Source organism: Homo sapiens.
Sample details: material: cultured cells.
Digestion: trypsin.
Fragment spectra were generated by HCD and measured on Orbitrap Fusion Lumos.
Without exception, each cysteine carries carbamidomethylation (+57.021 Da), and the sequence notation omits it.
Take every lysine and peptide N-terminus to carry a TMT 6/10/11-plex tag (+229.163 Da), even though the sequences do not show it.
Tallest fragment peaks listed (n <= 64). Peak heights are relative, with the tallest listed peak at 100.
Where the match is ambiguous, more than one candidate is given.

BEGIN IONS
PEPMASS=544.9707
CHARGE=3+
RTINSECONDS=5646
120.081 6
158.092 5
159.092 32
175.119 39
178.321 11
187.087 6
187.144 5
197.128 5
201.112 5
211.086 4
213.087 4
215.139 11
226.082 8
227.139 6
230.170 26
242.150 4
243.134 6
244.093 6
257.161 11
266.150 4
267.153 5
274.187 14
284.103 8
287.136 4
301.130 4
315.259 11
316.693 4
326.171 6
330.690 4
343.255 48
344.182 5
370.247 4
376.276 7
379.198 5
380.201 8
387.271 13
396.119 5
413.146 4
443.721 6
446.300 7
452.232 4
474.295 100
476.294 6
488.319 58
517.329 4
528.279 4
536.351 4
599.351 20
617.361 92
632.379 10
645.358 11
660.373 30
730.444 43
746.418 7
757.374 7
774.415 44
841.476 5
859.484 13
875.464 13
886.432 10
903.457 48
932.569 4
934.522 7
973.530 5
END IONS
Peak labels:
158.092: y1-NH3
159.092: imm(W)
175.119: y1
187.144: int TL-CO
197.128: int TL-H2O
215.139: int TL
226.082: int NE-H2O
230.170: cleaved tag
243.134: int EL
244.093: int NE
257.161: y2-NH3
274.187: y2
301.130: int WN
315.259: a1
326.171: int LET-H2O
343.255: b1
344.182: int LET
370.247: y3-NH3
387.271: y3
446.300: a2
474.295: b2
488.319: y4
599.351: y5-H2O
617.361: y5
632.379: a3
660.373: b3
730.444: y6
746.418: a4
774.415: b4
841.476: y7-H2O
859.484: y7
875.464: a5
886.432: b5-NH3
903.457: b5
973.530: y8
Proposed peptides:
1. IMWNELETLVR - 99%
Modifications: only the fixed ones
Formula: C71[13C]4H122N17[15N]O20S
Theoretical neutral mass: 1631.8908 Da
Matched intensity: 83%
Cleavages seen: 10 of 10
Species: Homo sapiens
Measured neutral mass: 1631.890 Da